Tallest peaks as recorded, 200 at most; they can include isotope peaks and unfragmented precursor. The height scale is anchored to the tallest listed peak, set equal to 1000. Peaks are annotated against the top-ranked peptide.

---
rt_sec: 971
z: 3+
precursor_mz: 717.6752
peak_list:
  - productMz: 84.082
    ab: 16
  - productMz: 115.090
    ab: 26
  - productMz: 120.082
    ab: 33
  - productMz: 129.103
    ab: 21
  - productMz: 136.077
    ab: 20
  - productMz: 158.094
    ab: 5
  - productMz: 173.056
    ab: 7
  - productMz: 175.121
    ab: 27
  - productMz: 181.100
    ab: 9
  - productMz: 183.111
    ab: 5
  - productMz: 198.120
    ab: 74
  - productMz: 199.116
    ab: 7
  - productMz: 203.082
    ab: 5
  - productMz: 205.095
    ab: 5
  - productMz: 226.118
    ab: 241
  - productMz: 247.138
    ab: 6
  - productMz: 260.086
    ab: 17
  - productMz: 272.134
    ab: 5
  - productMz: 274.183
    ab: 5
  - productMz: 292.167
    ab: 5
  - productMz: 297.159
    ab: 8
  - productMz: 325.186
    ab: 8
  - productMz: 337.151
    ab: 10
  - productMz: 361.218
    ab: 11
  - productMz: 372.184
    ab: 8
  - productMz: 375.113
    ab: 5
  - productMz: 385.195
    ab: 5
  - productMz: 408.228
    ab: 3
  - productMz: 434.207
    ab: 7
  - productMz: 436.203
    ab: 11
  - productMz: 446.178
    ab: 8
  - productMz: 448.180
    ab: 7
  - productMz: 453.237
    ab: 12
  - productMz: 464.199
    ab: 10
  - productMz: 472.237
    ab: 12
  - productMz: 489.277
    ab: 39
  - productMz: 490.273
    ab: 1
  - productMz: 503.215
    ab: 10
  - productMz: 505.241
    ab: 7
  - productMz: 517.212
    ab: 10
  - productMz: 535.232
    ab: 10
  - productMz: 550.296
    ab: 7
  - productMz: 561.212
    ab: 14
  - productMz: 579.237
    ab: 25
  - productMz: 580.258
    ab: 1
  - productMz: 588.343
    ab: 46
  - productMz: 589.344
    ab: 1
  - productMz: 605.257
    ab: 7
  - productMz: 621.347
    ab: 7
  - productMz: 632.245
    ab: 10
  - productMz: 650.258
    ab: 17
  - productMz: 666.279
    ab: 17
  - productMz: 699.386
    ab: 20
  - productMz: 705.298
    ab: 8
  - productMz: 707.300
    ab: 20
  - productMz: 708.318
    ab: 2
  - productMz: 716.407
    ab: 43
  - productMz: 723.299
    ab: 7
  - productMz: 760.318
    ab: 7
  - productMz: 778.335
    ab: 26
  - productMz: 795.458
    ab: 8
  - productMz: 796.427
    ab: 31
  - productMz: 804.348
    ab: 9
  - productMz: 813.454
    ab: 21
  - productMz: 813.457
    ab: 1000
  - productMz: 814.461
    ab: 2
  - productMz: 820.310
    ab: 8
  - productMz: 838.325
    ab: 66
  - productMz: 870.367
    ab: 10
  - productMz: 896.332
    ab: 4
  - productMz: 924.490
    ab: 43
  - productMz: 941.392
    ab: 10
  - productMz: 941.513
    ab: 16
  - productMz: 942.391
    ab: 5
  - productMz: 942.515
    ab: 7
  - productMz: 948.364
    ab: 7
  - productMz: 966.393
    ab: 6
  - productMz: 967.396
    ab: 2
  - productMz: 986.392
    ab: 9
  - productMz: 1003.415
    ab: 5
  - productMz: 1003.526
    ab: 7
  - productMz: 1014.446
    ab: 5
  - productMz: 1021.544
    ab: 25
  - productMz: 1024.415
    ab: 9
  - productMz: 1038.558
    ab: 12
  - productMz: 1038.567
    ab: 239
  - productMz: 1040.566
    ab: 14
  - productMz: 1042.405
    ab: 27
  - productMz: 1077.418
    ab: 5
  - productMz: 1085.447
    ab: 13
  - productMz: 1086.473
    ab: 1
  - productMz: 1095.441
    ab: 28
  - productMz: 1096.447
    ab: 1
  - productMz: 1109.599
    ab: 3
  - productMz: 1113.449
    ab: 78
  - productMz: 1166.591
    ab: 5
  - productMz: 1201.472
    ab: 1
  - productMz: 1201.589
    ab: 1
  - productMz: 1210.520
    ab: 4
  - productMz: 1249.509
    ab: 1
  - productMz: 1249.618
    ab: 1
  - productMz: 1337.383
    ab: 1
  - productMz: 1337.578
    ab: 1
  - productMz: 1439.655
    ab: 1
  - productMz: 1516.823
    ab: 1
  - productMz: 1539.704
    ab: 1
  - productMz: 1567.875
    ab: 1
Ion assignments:
ion	m/z
y7	813.457
internal PQ	226.118
y9	1038.567
b11	1113.449
b8	838.325
y5	588.343
y8-NH3	924.490
y4	489.277
F immonium	120.082
y7-NH3	796.427
b11-H2O	1095.441
y1	175.121
b10	1042.405
y9-NH3	1021.544
b5	579.237
y6-NH3	699.386
Y immonium	136.077
b6	666.279
internal DSG	260.086
y8	941.513
a11	1085.447
y3	361.218
b10-H2O	1024.415
b8-H2O	820.310
y7-H2O	795.458
internal PQV	325.186
y8 iso1	942.515
b2	173.056
internal PQPQV	550.296
b7	723.299
internal FG	205.095
internal DSGD	375.113
y2	274.183
internal YK	292.167
y1-NH3	158.094
b12	1210.520
y10	1109.599
y7 iso1	814.461
y5 iso1	589.344
b11-H2O iso1	1096.447
Leading candidate: GDYKDSGDFGAPQPQVQSVR 99%
Molecular formula: C92H139N27O33
Theoretical neutral mass: 2150.0029 Da
Precursor error: +0.4 ppm
Explained intensity: 78%
Precursor neutral mass: 2150.004 Da
Order not shown by the fragments: G1-D2, Y3-D5, F9-G10, P14-Q15

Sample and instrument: Sample source (organism): Bos taurus. The protease used was trypsin. The data come from TripleTOF 5600.